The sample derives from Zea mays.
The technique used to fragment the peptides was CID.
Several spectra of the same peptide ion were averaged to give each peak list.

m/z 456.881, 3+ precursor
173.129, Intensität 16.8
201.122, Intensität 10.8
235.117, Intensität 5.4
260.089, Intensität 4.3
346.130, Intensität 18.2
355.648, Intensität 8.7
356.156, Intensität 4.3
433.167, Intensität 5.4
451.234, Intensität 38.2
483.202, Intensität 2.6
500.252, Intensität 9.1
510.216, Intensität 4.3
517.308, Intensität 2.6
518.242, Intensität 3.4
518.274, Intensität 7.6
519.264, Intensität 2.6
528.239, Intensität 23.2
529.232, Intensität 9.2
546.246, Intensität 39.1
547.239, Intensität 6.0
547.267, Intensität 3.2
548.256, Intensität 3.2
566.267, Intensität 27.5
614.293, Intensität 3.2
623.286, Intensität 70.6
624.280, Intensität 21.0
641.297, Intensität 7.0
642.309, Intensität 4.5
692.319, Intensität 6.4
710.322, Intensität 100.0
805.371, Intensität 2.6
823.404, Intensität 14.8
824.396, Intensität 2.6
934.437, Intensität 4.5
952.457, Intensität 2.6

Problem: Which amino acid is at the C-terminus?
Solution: The residue is arginine (R).

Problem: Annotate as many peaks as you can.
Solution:
451.234  y3
566.267  y4
623.286  y5
710.322  y6
355.648  y6++
823.404  y7
952.457  y8
641.297  y11++
201.122  b2
546.246  b5
548.256  y4-H2O
692.319  y6-H2O
805.371  y7-H2O
934.437  y8-H2O
528.239  b5-H2O
173.129  a2
260.089  SGD internal
346.130  TDE internal
356.156  y6++ 13C
624.280  y5 13C
824.396  y7 13C

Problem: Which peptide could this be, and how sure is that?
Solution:
* SITDEISGDFER	very high

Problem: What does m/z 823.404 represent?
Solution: m/z 823.404 = y7; the last 7 residues (ISGDFER), charge 1+.

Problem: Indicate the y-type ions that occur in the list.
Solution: y3, y4, y5, y6, y7, y8 and y11.